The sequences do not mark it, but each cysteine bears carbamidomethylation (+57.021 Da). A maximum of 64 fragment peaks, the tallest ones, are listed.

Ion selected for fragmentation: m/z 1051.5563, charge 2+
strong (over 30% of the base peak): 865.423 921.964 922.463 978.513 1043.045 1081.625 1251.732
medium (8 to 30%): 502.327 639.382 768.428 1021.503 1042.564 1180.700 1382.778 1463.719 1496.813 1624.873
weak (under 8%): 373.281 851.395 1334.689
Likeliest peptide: KAMFQNMAVSLIEHELIK (0.99)
Mods: none
Error: -4.0 ppm
Backbone bonds with an ion: 12 of 17
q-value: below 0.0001
Taxon: Pseudomonas putida
Neutral mass: 2101.098 Da
Order not shown by the fragments: K1-F4, S10-I12
Peak identities:
373.281: y3
502.327: y4
639.382: y5
768.428: y6
1081.625: y9
1180.700: y10
1251.732: y11
1382.778: y12
1496.813: y13
1624.873: y14
851.395: b7
1021.503: b9
1334.689: b12
1463.719: b13
865.423: b15^2
921.964: b16^2
978.513: b17^2
1042.564: p-H2O^2
1043.045: p-NH3^2
922.463: b16^2 isotope

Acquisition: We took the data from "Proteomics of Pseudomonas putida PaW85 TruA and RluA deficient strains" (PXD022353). Organism of origin: Pseudomonas putida KT2440. Experimental condition: strain: PaW85 (KT2440 isogenic); material: whole cells; genotype: rluA deletion; medium: M9 glucose + casamino acids; time: mid-log phase. Enzyme used for proteolysis: trypsin. Instrument: LTQ Orbitrap XL.